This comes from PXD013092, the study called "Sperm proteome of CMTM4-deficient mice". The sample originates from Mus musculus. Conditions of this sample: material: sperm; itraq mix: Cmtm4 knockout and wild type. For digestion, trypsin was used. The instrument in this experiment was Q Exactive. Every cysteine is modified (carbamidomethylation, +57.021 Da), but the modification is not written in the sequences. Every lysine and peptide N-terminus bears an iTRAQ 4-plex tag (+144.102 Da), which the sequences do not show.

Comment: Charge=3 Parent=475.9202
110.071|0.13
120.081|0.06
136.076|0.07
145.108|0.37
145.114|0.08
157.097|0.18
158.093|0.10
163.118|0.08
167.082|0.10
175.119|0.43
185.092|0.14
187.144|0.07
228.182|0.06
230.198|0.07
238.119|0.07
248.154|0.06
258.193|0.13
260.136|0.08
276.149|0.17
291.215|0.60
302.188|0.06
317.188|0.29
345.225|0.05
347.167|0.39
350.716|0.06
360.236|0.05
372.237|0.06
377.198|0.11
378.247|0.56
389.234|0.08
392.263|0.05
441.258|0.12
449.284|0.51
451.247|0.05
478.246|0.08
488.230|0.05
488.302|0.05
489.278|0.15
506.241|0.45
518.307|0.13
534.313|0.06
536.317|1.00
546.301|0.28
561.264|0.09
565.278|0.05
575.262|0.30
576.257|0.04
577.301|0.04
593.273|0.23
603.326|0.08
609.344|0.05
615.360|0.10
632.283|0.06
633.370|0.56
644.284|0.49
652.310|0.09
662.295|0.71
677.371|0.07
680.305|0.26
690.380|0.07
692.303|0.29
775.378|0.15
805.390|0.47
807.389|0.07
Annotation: y1 = 291.215, y2 = 378.247, y3 = 449.284, y4 = 536.317, y5 = 633.370, y5++ = 317.188, b1 = 276.149, b2 = 377.198, b3 = 506.241, b4 = 593.273, b5 = 680.305, y2-H2O = 360.236, y4-H2O = 518.307, y5-H2O = 615.360, b3-H2O = 488.230, b4-H2O = 575.262, b5-H2O = 662.295, b6-H2O = 775.378, a1 = 248.154, a3 = 478.246, a4 = 565.278, a5 = 652.310, int. PS-CO = 157.097, int. PS-H2O = 167.082, int. PS = 185.092, cleaved tag = 145.108
Assignment: MTESSLPSASK (prob. 99%)
Mods: only the fixed ones; Calculated monoisotopic mass: 1424.7425 Da; Share of listed intensity explained: 61%; Cleavages seen: 10 of 10; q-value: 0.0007; From protein: Myosin-11 (Myh11, O08638); Organism: Mus musculus; Observed mass: 1424.739 Da